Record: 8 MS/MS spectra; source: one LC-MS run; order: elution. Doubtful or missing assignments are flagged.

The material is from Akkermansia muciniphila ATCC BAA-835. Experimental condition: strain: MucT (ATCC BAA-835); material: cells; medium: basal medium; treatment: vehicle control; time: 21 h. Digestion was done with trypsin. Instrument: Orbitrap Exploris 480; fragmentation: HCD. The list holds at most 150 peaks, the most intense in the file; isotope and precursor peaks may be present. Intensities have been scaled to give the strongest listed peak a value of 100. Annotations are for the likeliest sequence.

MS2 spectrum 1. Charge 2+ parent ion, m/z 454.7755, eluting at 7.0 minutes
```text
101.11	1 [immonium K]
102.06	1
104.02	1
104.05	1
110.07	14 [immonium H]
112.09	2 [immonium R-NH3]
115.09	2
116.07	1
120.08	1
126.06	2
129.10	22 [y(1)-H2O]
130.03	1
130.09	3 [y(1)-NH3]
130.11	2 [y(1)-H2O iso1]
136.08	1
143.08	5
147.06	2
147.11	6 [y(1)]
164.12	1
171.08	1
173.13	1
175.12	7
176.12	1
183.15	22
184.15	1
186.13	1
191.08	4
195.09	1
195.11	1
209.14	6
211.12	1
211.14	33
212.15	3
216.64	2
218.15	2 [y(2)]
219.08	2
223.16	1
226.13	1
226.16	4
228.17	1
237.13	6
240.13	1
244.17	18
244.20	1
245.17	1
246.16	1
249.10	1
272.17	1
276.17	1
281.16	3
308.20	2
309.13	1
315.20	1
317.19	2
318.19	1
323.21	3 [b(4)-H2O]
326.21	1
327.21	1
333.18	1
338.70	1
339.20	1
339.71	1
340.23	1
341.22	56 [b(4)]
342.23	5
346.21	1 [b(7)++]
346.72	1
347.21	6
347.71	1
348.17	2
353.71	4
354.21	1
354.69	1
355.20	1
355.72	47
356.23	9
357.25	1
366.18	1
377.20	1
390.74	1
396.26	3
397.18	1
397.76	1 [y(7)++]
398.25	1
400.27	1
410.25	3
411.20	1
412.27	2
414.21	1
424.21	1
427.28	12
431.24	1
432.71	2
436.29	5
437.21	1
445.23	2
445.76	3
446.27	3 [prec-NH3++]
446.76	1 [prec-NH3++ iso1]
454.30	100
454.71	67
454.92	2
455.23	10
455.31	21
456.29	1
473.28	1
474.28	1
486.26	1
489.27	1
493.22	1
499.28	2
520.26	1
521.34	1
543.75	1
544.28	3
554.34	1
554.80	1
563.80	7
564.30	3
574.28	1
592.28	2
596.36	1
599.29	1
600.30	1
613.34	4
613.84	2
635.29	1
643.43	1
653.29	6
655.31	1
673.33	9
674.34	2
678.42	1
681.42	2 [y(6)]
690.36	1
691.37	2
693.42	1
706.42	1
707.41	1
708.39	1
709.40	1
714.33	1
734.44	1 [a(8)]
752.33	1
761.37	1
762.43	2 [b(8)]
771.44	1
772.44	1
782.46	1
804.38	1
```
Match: GGIIRHGAK
Certainty: 80%
Close rivals: other (prob. 20%)

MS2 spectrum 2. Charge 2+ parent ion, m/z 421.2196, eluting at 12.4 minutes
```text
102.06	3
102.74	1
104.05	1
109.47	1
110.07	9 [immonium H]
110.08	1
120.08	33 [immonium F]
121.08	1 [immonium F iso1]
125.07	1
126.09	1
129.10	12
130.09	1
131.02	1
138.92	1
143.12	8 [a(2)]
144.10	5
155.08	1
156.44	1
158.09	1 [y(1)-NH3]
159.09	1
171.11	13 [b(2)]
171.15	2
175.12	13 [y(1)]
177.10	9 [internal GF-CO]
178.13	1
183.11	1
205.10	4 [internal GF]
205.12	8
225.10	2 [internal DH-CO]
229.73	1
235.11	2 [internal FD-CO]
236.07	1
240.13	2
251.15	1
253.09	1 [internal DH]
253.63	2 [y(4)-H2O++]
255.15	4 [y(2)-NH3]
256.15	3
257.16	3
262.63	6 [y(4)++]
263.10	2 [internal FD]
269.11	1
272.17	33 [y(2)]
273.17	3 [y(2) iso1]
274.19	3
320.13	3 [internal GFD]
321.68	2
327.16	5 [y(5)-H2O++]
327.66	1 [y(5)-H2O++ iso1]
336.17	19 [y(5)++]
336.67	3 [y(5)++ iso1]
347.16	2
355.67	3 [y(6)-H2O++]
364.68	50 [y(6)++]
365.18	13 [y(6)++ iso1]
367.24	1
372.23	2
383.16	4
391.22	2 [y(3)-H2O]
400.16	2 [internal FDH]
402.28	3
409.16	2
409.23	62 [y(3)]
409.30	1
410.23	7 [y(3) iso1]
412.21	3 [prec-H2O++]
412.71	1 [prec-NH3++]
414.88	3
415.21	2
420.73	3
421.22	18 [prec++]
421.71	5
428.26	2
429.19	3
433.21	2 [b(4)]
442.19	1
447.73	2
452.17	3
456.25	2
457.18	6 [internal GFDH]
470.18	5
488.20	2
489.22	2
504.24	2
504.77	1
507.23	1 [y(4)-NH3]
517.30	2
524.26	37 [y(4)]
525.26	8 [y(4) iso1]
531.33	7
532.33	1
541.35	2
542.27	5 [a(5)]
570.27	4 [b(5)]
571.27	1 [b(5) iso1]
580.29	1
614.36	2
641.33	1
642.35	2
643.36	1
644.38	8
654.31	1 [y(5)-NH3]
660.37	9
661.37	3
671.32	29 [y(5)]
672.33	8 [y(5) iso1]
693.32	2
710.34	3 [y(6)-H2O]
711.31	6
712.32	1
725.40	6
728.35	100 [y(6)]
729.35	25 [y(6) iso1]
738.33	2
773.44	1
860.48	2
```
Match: LGFDHPR
Certainty: 99%
Molecular formula: C38H56N12O10
Error: +0.5 ppm
Order not fixed by the main ion series: none

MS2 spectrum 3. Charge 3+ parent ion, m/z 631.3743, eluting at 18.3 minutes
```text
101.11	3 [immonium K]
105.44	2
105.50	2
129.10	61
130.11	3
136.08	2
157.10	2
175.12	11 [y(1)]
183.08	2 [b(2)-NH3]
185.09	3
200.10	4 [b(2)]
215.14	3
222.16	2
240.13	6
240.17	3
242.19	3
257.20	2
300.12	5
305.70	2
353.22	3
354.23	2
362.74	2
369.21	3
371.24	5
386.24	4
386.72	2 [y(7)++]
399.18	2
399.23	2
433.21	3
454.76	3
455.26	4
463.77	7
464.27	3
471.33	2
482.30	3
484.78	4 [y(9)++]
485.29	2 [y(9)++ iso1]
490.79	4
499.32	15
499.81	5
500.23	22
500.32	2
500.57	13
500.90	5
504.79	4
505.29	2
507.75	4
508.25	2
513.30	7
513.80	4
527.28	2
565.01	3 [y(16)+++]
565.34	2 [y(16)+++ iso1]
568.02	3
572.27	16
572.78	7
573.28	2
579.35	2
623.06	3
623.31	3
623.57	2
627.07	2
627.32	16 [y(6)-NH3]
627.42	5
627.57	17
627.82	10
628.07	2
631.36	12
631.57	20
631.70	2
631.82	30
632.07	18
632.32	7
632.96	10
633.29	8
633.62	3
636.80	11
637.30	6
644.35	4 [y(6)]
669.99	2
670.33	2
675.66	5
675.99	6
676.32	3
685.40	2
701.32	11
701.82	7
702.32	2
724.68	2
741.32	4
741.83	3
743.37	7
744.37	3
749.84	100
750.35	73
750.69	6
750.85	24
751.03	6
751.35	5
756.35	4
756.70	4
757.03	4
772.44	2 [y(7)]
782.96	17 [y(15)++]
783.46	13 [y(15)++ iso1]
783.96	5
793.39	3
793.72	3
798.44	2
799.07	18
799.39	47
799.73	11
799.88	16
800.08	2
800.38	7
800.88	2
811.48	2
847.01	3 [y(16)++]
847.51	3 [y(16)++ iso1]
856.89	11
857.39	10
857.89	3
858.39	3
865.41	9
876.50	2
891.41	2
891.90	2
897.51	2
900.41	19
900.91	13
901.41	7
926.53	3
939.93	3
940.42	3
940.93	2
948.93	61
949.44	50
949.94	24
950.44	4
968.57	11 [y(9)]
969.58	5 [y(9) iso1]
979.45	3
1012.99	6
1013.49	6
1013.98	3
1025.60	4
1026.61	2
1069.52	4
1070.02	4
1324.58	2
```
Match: AQKPVSLSIPVKGGQQVR
Certainty: 90%
Molecular formula: C83H146N26O24
Error: +0.4 ppm
Order not fixed by the main ion series: A1-Q2, P4-I9, P10-V11, G13-V17
Apparently also in the isolation window: KKEIKPSDVPEEERDYYLER, 4+, precursor 631.57. Ions: 257.20 b(2), 386.24 b(3), 743.37 y(5), 926.53 b(8), 1025.60 b(9)

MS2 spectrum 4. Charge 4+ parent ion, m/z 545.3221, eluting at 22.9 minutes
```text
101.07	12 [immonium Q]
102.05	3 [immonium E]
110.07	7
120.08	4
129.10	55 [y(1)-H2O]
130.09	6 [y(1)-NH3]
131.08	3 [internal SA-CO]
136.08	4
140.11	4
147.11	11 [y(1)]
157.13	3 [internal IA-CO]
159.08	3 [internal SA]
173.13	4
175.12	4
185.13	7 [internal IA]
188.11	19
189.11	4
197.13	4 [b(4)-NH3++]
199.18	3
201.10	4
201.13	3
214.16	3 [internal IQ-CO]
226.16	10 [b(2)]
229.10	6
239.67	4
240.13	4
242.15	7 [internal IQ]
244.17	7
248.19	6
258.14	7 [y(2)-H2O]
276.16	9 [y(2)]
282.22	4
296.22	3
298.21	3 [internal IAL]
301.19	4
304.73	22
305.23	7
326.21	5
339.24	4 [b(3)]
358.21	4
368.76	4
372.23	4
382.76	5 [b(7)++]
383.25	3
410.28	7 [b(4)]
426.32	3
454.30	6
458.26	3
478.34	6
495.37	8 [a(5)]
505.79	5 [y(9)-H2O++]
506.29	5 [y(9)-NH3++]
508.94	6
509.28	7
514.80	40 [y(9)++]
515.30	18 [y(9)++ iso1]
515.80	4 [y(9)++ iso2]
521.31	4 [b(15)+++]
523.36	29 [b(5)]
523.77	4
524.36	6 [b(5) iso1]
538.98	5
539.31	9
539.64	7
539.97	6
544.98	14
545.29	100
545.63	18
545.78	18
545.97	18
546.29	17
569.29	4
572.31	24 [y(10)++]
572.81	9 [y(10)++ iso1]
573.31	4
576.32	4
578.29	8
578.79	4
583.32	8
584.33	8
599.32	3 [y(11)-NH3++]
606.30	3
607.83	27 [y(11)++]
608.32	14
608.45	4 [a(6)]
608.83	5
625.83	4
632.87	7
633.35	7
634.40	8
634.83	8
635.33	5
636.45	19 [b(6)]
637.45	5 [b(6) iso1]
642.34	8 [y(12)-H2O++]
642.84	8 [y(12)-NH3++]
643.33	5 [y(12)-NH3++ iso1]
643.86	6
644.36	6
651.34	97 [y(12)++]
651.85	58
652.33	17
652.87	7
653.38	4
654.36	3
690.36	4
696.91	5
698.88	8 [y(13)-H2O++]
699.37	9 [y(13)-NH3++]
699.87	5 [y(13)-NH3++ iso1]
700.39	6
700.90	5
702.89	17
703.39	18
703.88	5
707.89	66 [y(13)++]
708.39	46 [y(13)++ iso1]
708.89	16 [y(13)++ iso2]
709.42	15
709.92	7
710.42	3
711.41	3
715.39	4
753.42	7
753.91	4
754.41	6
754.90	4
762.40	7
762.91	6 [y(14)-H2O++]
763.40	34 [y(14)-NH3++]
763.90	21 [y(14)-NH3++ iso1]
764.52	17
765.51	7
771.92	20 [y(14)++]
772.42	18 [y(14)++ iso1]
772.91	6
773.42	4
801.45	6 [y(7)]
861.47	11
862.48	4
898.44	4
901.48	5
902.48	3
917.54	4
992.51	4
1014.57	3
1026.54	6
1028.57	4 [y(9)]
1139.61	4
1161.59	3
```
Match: PKIALIQLSADARPSVNKEK
Certainty: 99%
Molecular formula: C96H168N28O29
Error: +2.8 ppm
Order not fixed by the main ion series: P1-K2, A12-R13, P14-S15, V16-K18

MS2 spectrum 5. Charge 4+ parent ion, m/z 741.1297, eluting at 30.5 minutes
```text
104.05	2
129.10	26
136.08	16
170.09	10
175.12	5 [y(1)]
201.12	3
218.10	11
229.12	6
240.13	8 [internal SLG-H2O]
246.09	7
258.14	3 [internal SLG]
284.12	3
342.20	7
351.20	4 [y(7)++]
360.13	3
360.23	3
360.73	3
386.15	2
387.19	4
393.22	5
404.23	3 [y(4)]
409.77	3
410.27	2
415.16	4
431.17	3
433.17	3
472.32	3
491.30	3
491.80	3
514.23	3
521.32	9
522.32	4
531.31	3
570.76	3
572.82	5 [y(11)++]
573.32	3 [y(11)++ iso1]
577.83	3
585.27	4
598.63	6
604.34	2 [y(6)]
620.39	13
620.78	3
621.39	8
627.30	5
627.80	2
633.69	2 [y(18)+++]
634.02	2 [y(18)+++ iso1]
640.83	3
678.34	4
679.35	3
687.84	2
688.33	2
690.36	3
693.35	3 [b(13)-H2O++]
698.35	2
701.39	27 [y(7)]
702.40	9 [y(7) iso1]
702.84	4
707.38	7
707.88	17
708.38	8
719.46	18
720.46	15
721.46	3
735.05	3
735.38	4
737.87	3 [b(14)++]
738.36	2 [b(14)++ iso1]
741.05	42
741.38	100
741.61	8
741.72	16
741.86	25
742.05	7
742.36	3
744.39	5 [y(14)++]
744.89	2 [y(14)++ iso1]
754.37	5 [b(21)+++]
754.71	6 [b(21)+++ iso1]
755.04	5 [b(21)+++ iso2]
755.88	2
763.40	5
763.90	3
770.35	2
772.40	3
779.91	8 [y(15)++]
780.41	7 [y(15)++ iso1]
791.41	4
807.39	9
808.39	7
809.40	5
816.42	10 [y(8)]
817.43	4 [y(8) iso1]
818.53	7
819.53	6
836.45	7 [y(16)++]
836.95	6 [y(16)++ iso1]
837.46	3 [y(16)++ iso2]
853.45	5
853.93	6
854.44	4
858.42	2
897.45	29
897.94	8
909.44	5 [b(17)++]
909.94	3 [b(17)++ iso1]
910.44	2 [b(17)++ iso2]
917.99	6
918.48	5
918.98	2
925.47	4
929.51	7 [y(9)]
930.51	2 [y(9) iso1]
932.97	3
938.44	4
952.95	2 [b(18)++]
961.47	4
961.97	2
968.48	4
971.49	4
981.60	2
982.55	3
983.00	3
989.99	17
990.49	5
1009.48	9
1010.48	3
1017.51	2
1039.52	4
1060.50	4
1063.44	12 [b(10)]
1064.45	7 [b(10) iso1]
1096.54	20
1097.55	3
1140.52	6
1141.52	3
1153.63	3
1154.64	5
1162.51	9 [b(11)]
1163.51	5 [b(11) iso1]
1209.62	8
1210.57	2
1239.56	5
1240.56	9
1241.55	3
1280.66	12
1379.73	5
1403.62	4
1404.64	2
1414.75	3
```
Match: STDGGRTWSDVKIAIDDSKIDPSLGATR
Certainty: 99%
Molecular formula: C125H205N37O46
Error: +1.9 ppm
Order not fixed by the main ion series: S1-D10, I15-D17, S23-L24, G25-T27
Apparently also in the isolation window: NMGGAPDAMVAIGADHEDIAIR, 3+, precursor 742.02. Ions: 246.09 b(2), 360.13 b(4), 431.17 b(5), 472.32 y(4), 853.45 y(7), 968.48 y(8), 1039.52 y(9), 1096.54 y(10), 1209.62 y(11), 1280.66 y(12), 1379.73 y(13)

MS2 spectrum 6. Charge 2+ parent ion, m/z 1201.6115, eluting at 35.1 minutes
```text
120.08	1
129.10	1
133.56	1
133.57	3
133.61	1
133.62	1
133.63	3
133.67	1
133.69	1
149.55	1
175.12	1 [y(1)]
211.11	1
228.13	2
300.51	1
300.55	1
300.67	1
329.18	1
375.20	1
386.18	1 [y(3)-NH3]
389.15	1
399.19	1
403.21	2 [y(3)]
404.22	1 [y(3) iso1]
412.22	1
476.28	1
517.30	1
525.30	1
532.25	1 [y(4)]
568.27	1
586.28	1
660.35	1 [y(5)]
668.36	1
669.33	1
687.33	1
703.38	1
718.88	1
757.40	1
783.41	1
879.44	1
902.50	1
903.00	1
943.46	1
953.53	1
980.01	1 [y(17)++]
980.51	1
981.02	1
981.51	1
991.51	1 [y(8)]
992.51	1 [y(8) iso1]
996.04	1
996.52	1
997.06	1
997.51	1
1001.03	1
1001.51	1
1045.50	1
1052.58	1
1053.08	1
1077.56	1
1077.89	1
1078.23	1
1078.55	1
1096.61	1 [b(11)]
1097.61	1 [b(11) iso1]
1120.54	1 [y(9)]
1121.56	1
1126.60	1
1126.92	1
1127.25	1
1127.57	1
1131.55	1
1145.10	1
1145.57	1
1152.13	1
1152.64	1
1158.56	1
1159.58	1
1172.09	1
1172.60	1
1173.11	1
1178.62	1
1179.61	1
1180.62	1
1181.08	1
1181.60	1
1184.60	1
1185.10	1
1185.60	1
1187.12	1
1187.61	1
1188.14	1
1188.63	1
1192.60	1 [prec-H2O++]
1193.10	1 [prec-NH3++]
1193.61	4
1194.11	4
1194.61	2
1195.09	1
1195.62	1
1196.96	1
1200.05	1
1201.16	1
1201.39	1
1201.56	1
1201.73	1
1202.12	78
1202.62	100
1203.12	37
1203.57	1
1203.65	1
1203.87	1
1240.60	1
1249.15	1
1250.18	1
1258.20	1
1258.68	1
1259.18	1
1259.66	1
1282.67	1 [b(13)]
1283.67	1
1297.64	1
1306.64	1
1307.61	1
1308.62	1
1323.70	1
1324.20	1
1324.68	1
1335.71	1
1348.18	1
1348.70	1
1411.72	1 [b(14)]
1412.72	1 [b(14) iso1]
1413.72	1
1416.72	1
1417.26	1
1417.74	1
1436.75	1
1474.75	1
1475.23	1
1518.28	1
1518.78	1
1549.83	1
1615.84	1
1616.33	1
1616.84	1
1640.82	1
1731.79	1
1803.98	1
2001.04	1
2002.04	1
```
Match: GGSLENAVVIRGEELMSKEPMR
Certainty: 90%
Molecular formula: C100H172N30O34S2
Error: -0.4 ppm
Order not fixed by the main ion series: G1-E5, N6-R11, G12-E13, L15-S17, P20-M21

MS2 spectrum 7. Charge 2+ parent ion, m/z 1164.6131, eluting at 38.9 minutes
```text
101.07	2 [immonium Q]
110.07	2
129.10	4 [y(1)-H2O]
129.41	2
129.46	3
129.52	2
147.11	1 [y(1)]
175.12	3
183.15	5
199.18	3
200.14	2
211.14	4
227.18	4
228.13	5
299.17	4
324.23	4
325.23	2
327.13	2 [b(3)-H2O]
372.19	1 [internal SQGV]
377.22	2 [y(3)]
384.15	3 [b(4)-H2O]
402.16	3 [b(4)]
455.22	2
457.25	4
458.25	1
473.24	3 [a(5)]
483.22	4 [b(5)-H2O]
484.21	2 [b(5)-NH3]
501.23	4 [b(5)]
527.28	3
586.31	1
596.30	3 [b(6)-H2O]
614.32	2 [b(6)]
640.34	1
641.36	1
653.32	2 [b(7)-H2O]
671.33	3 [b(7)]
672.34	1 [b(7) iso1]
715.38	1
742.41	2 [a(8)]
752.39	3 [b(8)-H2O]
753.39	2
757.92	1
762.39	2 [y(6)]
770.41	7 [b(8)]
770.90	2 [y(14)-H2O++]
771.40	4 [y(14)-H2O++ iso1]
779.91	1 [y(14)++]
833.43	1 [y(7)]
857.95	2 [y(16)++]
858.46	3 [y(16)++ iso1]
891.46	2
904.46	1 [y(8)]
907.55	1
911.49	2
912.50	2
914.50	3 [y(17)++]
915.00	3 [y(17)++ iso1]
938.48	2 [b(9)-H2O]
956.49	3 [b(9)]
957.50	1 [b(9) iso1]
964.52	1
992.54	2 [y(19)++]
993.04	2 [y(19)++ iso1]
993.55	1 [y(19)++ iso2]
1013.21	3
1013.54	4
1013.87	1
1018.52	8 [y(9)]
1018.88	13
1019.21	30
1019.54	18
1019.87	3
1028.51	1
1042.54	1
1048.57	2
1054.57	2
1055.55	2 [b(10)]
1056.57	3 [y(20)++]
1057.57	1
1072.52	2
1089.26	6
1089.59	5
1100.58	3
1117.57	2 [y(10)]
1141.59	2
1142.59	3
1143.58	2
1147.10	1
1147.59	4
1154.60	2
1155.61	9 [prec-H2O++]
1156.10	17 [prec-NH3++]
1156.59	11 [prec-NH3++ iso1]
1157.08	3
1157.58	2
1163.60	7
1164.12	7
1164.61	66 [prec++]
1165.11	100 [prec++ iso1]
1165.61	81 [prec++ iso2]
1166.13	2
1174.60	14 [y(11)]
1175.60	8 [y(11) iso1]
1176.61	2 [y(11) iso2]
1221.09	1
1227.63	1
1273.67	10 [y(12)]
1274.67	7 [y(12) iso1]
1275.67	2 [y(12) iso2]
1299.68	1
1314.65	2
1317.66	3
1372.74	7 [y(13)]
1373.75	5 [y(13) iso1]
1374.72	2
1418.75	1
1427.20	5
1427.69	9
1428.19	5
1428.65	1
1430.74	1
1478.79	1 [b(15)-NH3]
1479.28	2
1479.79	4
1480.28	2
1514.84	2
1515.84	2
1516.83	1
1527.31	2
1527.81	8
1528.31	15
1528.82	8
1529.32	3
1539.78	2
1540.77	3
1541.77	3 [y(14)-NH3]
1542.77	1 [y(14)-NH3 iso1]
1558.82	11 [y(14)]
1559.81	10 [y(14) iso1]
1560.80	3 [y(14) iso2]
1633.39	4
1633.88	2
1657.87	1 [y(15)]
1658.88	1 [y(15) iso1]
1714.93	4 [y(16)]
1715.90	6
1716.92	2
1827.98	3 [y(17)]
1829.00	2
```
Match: ESQGVLGVWVVGVNAANRDMVK
Certainty: 99%
Molecular formula: C101H166N30O31S
Error: +2.6 ppm
Order not fixed by the main ion series: E1-S2, N17-D19, M20-V21

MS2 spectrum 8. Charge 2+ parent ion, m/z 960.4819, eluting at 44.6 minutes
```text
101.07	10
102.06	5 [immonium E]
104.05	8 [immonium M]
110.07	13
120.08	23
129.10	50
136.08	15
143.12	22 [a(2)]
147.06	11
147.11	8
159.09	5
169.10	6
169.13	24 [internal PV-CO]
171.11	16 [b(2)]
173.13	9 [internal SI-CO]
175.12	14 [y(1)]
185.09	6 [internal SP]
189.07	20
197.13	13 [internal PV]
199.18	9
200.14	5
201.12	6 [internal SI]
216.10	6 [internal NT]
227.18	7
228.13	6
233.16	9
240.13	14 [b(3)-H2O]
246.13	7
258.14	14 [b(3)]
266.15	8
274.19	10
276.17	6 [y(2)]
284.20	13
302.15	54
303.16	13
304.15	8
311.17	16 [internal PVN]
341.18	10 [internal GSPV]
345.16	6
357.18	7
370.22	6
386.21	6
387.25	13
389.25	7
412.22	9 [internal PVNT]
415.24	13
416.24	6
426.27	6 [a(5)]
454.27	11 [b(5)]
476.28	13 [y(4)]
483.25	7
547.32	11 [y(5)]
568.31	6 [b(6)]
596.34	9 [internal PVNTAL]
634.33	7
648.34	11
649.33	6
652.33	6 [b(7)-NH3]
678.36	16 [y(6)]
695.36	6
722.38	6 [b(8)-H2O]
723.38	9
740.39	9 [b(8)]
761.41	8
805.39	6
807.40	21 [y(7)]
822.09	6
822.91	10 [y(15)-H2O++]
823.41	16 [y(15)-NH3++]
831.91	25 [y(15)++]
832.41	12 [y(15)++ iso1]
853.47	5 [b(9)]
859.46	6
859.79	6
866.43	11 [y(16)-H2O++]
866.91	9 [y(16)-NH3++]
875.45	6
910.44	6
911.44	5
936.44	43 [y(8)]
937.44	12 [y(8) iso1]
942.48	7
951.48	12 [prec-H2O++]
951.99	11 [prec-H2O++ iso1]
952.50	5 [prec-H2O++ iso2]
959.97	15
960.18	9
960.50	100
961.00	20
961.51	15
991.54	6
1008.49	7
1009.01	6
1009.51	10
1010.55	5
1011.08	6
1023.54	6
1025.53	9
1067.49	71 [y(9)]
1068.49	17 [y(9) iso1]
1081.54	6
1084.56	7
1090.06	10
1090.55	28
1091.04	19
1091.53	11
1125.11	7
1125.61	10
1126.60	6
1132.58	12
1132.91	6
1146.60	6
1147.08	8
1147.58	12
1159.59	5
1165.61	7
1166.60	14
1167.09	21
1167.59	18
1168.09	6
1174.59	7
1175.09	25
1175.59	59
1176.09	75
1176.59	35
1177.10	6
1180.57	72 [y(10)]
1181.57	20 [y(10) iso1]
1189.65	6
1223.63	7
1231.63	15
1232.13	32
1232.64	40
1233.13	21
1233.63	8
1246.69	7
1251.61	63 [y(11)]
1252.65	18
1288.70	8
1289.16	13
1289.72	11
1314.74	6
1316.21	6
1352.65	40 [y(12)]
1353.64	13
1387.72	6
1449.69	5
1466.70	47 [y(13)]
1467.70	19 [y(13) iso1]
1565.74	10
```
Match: IGSPVNTALMEEMASITR
Certainty: 99%
Molecular formula: C80H138N22O28S2
Error: +0.0 ppm
Order not fixed by the main ion series: I1-G2, P4-V5, S15-I16